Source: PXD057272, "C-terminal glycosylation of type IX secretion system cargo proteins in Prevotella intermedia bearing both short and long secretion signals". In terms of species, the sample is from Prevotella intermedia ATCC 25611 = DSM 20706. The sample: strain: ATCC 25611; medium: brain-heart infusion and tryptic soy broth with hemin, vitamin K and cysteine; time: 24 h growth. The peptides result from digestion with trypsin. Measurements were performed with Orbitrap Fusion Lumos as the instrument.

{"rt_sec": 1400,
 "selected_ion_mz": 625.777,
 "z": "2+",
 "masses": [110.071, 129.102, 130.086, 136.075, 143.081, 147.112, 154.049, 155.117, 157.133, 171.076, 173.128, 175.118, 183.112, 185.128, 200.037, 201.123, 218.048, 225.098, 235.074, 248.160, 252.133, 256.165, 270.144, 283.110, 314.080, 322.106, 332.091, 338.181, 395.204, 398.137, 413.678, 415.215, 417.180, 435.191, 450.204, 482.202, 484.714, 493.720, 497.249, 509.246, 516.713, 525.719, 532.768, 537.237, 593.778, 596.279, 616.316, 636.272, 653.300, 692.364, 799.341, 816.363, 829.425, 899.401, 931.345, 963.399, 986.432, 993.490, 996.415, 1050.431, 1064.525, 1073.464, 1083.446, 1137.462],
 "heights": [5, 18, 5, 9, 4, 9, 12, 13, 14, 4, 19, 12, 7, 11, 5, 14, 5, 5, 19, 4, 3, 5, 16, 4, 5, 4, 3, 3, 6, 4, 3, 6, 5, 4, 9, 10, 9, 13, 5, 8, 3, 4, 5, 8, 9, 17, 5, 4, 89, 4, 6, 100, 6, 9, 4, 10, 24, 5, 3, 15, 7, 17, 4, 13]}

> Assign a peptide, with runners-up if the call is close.
LSSM(+15.99)YGSNGYR (99%)

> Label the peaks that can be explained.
[(816.363, "y7"), (653.300, "y6"), (986.432, "y9-CH4SO"), (235.074, "internal-SM(+15.99)"), (173.128, "a2"), (1073.464, "y10-CH4SO"), (596.279, "y5"), (270.144, "b3-H2O"), (1050.431, "y9"), (201.123, "b2"), (493.720, "y9-CH4SO++"), (1137.462, "y10"), (175.118, "y1"), (963.399, "y8"), (482.202, "y8++"), (899.401, "y8-CH4SO"), (593.778, "prec-CH4SO++"), (450.204, "y8-CH4SO++"), (136.075, "imm. Y"), (509.246, "y4"), (183.112, "b2-H2O"), (395.204, "y3"), (799.341, "y7-NH3"), (417.180, "b4-H2O"), (525.719, "y9++"), (398.137, "internal-SM(+15.99)Y"), (322.106, "internal-SSM(+15.99)"), (435.191, "b4"), (636.272, "y6-NH3"), (516.713, "y9-H2O++"), (338.181, "y2")]

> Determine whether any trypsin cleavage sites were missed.
The peptide contains none.

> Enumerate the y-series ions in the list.
y1, y2, y3, y4, y5, y6, y7, y8, y9 and y10.

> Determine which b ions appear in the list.
b2 and b4.

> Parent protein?
TonB-dependent receptor (CTM50_08075, A0A2D3NC41), residues 179 to 189; it is shared, with other genes numbering 12.